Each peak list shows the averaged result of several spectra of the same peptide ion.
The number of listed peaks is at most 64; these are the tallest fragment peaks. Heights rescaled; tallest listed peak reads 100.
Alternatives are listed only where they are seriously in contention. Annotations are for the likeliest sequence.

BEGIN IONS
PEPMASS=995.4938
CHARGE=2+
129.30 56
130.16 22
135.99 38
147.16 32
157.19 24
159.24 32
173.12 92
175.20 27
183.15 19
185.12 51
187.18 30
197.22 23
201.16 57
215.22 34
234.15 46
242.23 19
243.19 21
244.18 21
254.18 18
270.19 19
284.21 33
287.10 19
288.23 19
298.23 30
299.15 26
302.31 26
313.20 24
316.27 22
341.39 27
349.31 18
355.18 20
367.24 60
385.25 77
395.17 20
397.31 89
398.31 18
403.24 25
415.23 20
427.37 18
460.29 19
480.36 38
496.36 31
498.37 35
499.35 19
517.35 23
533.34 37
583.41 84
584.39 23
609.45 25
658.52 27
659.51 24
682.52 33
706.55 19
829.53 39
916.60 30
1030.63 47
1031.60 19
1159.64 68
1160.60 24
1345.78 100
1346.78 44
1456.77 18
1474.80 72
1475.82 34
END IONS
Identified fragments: [(147.16, "y1+"), (234.15, "y2+"), (397.31, "y3+"), (496.36, "y4+"), (583.41, "y5+"), (682.52, "y6+"), (829.53, "y7+"), (916.60, "y8+"), (1030.63, "y9+"), (1159.64, "y10+"), (1345.78, "y11+"), (1474.80, "y12+"), (201.16, "b2+"), (302.31, "b3+"), (403.24, "b4+"), (1456.77, "y12-H2O+"), (183.15, "b2-H2O+"), (284.21, "b3-H2O+"), (385.25, "b4-H2O+"), (498.37, "b5-H2O+"), (173.12, "a2+"), (135.99, "Imm-Y"), (159.24, "Imm-W"), (398.31, "y3+ isotope"), (584.39, "y5+ isotope"), (1031.60, "y9+ isotope"), (1160.60, "y10+ isotope"), (1346.78, "y11+ isotope"), (1475.82, "y12+ isotope")]
Top hit: SITTLEWENSFVSVYSK [99%]
Calculated mass: 1988.9731 Da; Matched intensity: 58%; Backbone bonds with an ion: 15 of 16; Residues the ladder does not order: S1-I2

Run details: The sample comes from Zea mays. Tandem mass spectra were obtained by HCD. Fragment m/z values are accurate only to about 0.5.